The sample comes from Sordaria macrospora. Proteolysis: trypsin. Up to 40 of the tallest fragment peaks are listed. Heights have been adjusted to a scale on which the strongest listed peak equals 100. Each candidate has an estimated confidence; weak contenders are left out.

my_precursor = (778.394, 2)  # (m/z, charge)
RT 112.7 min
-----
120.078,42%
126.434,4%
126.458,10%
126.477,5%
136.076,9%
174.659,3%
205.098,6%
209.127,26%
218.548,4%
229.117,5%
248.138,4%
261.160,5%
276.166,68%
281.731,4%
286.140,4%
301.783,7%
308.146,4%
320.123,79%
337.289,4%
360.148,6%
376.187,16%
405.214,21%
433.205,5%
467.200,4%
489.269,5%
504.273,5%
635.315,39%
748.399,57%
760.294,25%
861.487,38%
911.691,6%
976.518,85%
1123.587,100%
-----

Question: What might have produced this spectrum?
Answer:
- FGDLFDLIMLDTR (prob. 99%)

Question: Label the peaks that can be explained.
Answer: 276.166 y2 +TR; 504.273 y4 +LD; 635.315 y5 +M; 748.399 y6 +I; 861.487 y7 +L; 976.518 y8 +D; 1123.587 y9 +F; 205.098 b2 +FG; 320.123 b3 +D; 433.205 b4 +L; 405.214 a4; 229.117 internal-DL; 261.160 internal-LF; 286.140 internal-GDL; 376.187 internal-DLF; 489.269 internal-LFDL; 120.078 immonium F

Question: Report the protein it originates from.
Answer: Alkaline phosphatase (SMACR_03596, A0A8S9A3T7), residues 348 to 360.

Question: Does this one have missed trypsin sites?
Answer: No missed sites.